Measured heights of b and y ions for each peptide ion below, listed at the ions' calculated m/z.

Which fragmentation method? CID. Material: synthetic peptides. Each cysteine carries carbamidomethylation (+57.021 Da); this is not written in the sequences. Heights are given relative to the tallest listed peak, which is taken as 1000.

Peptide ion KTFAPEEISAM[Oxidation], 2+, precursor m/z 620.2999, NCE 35
230.150 ... 29 b2
237.090 ... 180 y2
273.158 ... 7 b5^2+
324.122 ... 347 y3
377.218 ... 43 b3
402.200 ... 12 b7^2+
437.206 ... 229 y4
448.255 ... 863 b4
502.258 ... 41 b9^2+
537.777 ... 196 b10^2+
545.308 ... 165 b5
566.249 ... 109 y5
674.351 ... 92 b6
695.292 ... 29 y6
792.344 ... 1000 y7
803.393 ... 232 b7
863.382 ... 134 y8
916.477 ... 867 b8
1003.509 ... 329 b9
1010.450 ... 37 y9
1074.547 ... 774 b10
1111.498 ... 20 y10

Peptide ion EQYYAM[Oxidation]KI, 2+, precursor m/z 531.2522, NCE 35
258.108 ... 60 b2
260.197 ... 224 y2
321.170 ... 2 y5^2+
402.702 ... 10 y6^2+
407.232 ... 354 y3
421.172 ... 27 b3
465.705 ... 57 b7^2+
466.731 ... 19 y7^2+
478.269 ... 1000 y4
584.235 ... 12 b4
641.333 ... 529 y5
655.272 ... 11 b5
802.308 ... 33 b6
804.396 ... 402 y6
930.403 ... 20 b7
932.455 ... 3 y7

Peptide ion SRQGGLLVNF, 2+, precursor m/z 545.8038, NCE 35
166.086 ... 24 y1
244.140 ... 21 b2
280.129 ... 470 y2
300.167 ... 1 b6^2+
356.709 ... 22 b7^2+
372.199 ... 19 b3
379.198 ... 158 y3
406.243 ... 122 b8^2+
429.220 ... 19 b4
463.264 ... 664 b9^2+
486.242 ... 17 b5
492.282 ... 118 y4
502.288 ... 1 y9^2+
599.326 ... 193 b6
605.366 ... 11 y5
662.387 ... 10 y6
712.410 ... 357 b7
719.409 ... 12 y7
811.478 ... 1000 b8
847.467 ... 44 y8
925.521 ... 64 b9
1003.568 ... 1 y9

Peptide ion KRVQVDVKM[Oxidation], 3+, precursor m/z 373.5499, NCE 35
143.105 ... 2 b2^2+
166.053 ... 100 y1
192.640 ... 2 b3^2+
197.112 ... 13 y3^2+
285.203 ... 11 b2
294.148 ... 86 y2
304.160 ... 29 y5^2+
306.203 ... 14 b5^2+
363.716 ... 94 b6^2+
368.189 ... 1000 y6^2+
384.272 ... 22 b3
393.217 ... 72 y3
413.251 ... 41 b7^2+
417.723 ... 7 y7^2+
477.298 ... 102 b8^2+
495.774 ... 126 y8^2+
508.244 ... 121 y4
512.330 ... 28 b4
607.312 ... 10 y5
611.399 ... 2 b5
726.426 ... 12 b6
825.494 ... 16 b7

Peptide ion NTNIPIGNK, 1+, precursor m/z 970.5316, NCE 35
318.177 ... 36 y3
330.141 ... 40 b3
431.261 ... 18 y4
443.225 ... 44 b4
528.314 ... 1000 y5
540.278 ... 12 b5
641.398 ... 75 y6
653.362 ... 24 b6
710.383 ... 22 b7
755.441 ... 51 y7
824.426 ... 44 b8
856.489 ... 32 y8

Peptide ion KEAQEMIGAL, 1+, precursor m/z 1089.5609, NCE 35
329.182 ... 14 b3
373.245 ... 8 y4
457.241 ... 46 b4
504.285 ... 9 y5
586.283 ... 81 b5
633.328 ... 4 y6
717.324 ... 183 b6
761.386 ... 15 y7
830.408 ... 936 b7
832.423 ... 22 y8
887.429 ... 214 b8
958.466 ... 1000 b9
961.466 ... 16 y9

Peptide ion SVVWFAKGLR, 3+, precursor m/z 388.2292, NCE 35
144.605 ... 1 y2^2+
173.116 ... 5 y3^2+
175.119 ... 14 y1
187.108 ... 1000 b2
237.163 ... 11 y4^2+
272.682 ... 12 y5^2+
286.176 ... 101 b3
288.203 ... 10 y2
345.224 ... 45 y3
346.216 ... 55 y6^2+
409.732 ... 10 b7^2+
439.256 ... 756 y7^2+
472.255 ... 20 b4
473.319 ... 17 y4
488.790 ... 127 y8^2+
494.784 ... 2 b9^2+
538.324 ... 79 y9^2+
544.357 ... 19 y5
619.324 ... 6 b5
690.361 ... 8 b6
691.425 ... 30 y6
877.504 ... 1 y7

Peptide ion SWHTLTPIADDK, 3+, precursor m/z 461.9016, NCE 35
147.113 ... 15 y1
189.087 ... 5 y3^2+
224.606 ... 7 y4^2+
256.616 ... 1 b4^2+
262.140 ... 173 y2
274.119 ... 14 b2
281.148 ... 2 y5^2+
313.158 ... 55 b5^2+
329.674 ... 1000 y6^2+
363.682 ... 213 b6^2+
377.167 ... 33 y3
380.198 ... 58 y7^2+
411.178 ... 14 b3
412.208 ... 83 b7^2+
436.740 ... 23 y8^2+
448.204 ... 160 y4
468.751 ... 18 b8^2+
504.269 ... 20 b9^2+
512.225 ... 11 b4
555.793 ... 31 y10^2+
561.288 ... 119 y5
561.783 ... 119 b10^2+
619.296 ... 17 b11^2+
625.309 ... 33 b5
648.833 ... 9 y11^2+
658.341 ... 340 y6
726.357 ... 363 b6
759.388 ... 20 y7
823.410 ... 40 b7
936.494 ... 2 b8

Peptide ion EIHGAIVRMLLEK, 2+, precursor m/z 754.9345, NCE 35
243.134 ... 13 b2
276.155 ... 63 y2
311.171 ... 7 b6^2+
360.706 ... 4 b7^2+
380.193 ... 117 b3
389.239 ... 86 y3
395.236 ... 17 y6^2+
437.214 ... 39 b4
501.312 ... 24 y8^2+
502.324 ... 62 y4
504.276 ... 50 b9^2+
508.251 ... 82 b5
536.831 ... 7 y9^2+
560.818 ... 286 b10^2+
565.342 ... 65 y10^2+
617.360 ... 212 b11^2+
621.336 ... 90 b6
633.364 ... 62 y5
633.871 ... 1000 y11^2+
681.882 ... 456 b12^2+
690.413 ... 410 y12^2+
720.404 ... 78 b7
789.465 ... 124 y6
876.505 ... 50 b8
888.534 ... 202 y7
1001.618 ... 196 y8
1007.545 ... 45 b9
1072.655 ... 118 y9
1120.630 ... 192 b10
1129.676 ... 409 y10
1233.714 ... 254 b11
1266.735 ... 46 y11
1362.756 ... 182 b12
1379.819 ... 27 y12

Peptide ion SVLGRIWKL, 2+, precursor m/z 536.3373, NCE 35
187.108 ... 260 b2
257.161 ... 6 b5^2+
260.197 ... 181 y2
280.184 ... 4 y4^2+
300.192 ... 69 b3
313.703 ... 4 b6^2+
357.213 ... 7 b4
358.234 ... 6 y5^2+
386.745 ... 83 y6^2+
406.742 ... 20 b7^2+
443.287 ... 1000 y7^2+
446.276 ... 89 y3
470.790 ... 190 b8^2+
492.821 ... 96 y8^2+
513.314 ... 291 b5
559.360 ... 21 y4
626.398 ... 365 b6
715.461 ... 31 y5
772.483 ... 422 y6
812.478 ... 776 b7
885.567 ... 617 y7
940.573 ... 83 b8
984.635 ... 1 y8